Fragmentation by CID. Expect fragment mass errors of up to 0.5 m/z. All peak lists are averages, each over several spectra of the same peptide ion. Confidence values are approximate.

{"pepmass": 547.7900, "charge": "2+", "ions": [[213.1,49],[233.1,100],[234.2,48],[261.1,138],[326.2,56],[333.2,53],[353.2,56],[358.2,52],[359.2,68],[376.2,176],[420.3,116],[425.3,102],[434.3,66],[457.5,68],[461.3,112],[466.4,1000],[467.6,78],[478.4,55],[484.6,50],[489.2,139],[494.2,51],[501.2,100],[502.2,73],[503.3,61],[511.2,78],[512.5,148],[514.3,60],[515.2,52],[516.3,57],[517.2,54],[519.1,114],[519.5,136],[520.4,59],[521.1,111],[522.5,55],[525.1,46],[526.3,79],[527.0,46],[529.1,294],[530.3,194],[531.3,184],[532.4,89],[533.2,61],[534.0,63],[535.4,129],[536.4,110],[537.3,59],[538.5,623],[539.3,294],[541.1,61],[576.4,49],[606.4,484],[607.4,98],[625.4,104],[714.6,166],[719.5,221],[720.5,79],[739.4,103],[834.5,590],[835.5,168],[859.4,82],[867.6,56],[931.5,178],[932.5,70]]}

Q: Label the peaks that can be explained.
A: y2 (234.2); y3 (333.2); y4 (420.3); y5 (519.5); y6 (606.4); y7 (719.5); y8 (834.5); y9 (931.5); y9²⁺ (466.4); b2 (261.1); b3 (376.2); b4 (489.2); b5 (576.4); b3-H2O (358.2); a2 (233.1); a4 (461.3); parent-H2O²⁺ (538.5); y5 M+1 (520.4); y6 M+1 (607.4); y7 M+1 (720.5); y8 M+1 (835.5); y9 M+1 (932.5)

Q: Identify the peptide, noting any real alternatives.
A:
* YPDISVSVSK - near certain, 99%